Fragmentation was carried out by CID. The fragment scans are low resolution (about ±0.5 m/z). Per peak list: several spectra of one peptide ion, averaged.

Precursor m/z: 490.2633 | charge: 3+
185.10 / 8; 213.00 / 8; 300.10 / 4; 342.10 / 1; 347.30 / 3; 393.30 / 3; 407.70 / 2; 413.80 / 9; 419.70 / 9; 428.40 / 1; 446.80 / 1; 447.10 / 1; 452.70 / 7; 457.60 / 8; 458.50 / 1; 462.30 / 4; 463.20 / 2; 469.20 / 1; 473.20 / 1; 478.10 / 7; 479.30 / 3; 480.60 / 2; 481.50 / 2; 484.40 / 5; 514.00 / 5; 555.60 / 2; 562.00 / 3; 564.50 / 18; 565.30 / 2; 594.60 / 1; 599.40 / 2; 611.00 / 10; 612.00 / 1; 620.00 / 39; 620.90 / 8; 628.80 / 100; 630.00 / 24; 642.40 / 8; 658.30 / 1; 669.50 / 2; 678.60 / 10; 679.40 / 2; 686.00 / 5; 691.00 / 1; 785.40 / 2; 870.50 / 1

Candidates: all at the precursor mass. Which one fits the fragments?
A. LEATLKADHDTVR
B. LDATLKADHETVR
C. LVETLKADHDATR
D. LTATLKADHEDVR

LVETLKADHDATR, listed as C. Count the b and y ions that match: 1 for A, 7 for B, 15 for C and 3 for D.

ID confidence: 0.99
Interpreted peaks:
347.30	y3
462.30	y4
599.40	y5
393.30	y7^2+
457.60	y8^2+
514.00	y9^2+
564.50	y10^2+
628.80	y11^2+
419.70	y11^3+
678.60	y12^2+
452.70	y12^3+
562.00	b10^2+
620.00	y11-H2O^2+
413.80	y11-H2O^3+
185.10	a2
484.40	precursor-H2O^3+